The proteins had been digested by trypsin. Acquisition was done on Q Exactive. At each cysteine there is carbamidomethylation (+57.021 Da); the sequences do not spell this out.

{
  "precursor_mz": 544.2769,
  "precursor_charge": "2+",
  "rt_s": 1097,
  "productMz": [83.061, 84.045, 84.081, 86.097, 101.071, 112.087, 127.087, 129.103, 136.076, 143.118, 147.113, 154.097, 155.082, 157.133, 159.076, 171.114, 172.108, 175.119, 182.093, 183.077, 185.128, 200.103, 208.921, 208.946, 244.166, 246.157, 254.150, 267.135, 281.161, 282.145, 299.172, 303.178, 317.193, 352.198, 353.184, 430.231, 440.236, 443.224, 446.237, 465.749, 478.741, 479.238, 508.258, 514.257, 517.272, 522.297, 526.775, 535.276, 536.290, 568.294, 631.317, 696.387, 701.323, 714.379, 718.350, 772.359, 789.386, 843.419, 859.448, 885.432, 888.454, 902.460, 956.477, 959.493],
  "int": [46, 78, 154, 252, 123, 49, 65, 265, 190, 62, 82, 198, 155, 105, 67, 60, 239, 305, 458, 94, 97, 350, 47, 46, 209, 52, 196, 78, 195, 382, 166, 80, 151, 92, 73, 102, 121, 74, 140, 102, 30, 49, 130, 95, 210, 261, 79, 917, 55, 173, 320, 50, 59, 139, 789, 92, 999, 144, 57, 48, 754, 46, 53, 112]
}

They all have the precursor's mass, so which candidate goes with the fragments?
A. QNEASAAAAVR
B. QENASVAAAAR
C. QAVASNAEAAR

The peptide is QAVASNAEAAR (C). Number of matched b and y ions: 2 for A, 4 for B and 12 for C.

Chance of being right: 0.99
Assignments: 789.386 = y8, 535.276 = prec-H2O^2, 718.350 = y7, 888.454 = y9, 182.093 = b2-H2O, 282.145 = b3-NH3, 200.103 = b2, 631.317 = y6, 175.119 = y1, 172.108 = a2, 517.272 = y5, 281.161 = b3-H2O, 299.172 = b3, 317.193 = y3, 446.237 = y4, 101.071 = a1, 959.493 = y10, 183.077 = b2-NH3, 772.359 = y8-NH3, 352.198 = b4-H2O, 84.045 = imm(E-H2O), 353.184 = b4-NH3, 159.076 = int. AS, 143.118 = int. AV-CO, 171.114 = int. AV, 701.323 = y7-NH3, 246.157 = y2, 112.087 = imm(R-NH3)